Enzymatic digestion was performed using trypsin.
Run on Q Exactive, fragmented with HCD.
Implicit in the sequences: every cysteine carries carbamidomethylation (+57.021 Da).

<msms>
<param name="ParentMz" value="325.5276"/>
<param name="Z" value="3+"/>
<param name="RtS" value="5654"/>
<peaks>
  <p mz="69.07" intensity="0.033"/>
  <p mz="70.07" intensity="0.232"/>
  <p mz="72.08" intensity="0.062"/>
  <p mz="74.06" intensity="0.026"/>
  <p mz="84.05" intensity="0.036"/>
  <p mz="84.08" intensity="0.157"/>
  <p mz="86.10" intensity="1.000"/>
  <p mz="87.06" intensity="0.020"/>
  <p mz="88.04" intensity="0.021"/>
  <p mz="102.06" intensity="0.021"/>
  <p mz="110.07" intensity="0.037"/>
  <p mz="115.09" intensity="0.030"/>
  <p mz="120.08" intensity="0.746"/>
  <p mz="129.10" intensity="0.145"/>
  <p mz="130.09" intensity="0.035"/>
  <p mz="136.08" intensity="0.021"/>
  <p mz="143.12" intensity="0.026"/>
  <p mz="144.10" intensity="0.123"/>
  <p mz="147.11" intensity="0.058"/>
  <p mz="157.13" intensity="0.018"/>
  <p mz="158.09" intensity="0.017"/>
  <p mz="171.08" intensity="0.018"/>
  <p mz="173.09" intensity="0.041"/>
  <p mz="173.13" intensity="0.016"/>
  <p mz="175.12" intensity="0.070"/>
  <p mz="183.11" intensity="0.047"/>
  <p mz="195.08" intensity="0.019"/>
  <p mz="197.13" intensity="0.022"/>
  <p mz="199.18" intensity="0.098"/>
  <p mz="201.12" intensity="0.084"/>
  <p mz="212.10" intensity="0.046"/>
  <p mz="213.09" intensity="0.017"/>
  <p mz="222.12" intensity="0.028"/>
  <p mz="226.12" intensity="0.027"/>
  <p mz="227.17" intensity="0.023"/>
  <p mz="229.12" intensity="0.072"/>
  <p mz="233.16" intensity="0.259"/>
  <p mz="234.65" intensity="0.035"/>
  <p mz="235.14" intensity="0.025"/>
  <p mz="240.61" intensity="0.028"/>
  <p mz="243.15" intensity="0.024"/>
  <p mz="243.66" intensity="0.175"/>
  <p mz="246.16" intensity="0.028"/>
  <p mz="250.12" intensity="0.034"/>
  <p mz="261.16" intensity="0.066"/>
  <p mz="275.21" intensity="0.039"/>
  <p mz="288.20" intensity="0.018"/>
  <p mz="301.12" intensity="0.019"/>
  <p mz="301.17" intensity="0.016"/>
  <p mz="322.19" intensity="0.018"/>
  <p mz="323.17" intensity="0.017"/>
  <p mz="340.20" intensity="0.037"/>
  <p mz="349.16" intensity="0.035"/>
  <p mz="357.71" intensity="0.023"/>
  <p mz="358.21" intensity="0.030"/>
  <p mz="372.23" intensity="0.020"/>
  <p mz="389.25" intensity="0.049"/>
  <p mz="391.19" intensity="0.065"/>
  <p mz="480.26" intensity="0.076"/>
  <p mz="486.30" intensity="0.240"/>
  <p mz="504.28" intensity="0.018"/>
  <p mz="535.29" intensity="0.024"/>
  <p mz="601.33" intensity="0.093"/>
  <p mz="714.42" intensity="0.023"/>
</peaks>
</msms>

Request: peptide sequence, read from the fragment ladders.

The precursor ion at m/z 325.5276 carries charge 3+, so its neutral mass is 973.561 Da.

Starting from water plus a proton (19.018), the y series reads from the C-terminus:
y1 147.11: +128.09 = K
y2 275.21: +128.10 = K
y3 389.25: +114.04 = N
y4 486.30: +97.05 = P
y5 601.33: +115.03 = D
y6 714.42: +113.09 = L/I
Interval from the last y ion to the full peptide (MH+): 260.15 = a gap, perhaps F + L/I

What the steps support is <gap 260.15>LDPNKK; they leave the rest open. I and L are not distinguished.

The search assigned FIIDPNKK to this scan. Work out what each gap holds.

FI accounts for the 260.15 gap (calc. 260.152).
The whole peptide comes to 973.560 Da, against 973.561 measured.

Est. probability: 0.99
Annotation:
ion	m/z
imm P	70.07
y1^2+	74.06
imm K-17	84.08
imm L/I	86.10
imm N	87.06
imm D	88.04
imm F	120.08
y1-18	129.10
y1-17	130.09
y1	147.11
int. II-28	199.18
int. ID-28	201.12
int. PN	212.10
int. DP	213.09
int. II	227.17
int. ID	229.12
a2	233.16
y4-17^2+	235.14
int. NK	243.15
y4^2+	243.66
b2	261.16
y2	275.21
y5^2+	301.17
int. PNK	340.20
y6^2+	357.71
y3-17	372.23
y3	389.25
y4	486.30
y5	601.33
y6	714.42